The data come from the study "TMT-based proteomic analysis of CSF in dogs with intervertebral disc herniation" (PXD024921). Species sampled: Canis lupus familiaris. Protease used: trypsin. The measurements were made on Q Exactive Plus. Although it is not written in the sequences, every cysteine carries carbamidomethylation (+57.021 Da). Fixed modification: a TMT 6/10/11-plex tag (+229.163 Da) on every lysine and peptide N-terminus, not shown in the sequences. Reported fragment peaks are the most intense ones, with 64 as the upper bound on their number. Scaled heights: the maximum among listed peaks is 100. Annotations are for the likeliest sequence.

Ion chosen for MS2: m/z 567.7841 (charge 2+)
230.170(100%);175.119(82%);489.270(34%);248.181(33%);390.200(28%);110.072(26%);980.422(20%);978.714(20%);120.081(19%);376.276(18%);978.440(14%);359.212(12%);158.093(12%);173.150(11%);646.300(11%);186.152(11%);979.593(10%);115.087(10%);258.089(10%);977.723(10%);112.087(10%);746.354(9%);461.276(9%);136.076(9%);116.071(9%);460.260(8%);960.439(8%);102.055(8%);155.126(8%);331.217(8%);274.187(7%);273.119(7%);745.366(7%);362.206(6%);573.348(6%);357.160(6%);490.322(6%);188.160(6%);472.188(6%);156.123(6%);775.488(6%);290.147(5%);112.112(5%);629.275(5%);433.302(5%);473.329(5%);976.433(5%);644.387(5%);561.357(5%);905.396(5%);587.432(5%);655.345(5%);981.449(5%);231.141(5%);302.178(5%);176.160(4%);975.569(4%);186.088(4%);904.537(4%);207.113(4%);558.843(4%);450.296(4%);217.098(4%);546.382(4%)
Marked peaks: 175.119 = y1+ +R, 290.147 = y2+ +D, 646.300 = y5+ +PCV, 745.366 = y6+ +V, 390.200 = b1+ +C, 489.270 = b2+ +V, 746.354 = b4+ +PC, 960.439 = b6+ +VD, 158.093 = y1-NH3+, 273.119 = y2-NH3+, 629.275 = y5-NH3+, 362.206 = a1+, 461.276 = a2+, 357.160 = internal-VPC, 472.188 = internal-PCVD, 112.087 = R-NH3 immonium, 230.170 = whole tag
Shortlist:
1. CVPCVDR, 0.95
Mass error: +1.1 ppm
Explained intensity: 46%
Bonds covered: 5 of 6
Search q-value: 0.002
Observed mass: 1133.554 Da
Cleavage: one end was not made by the enzyme
Order not fixed by the main ion series: P3-C4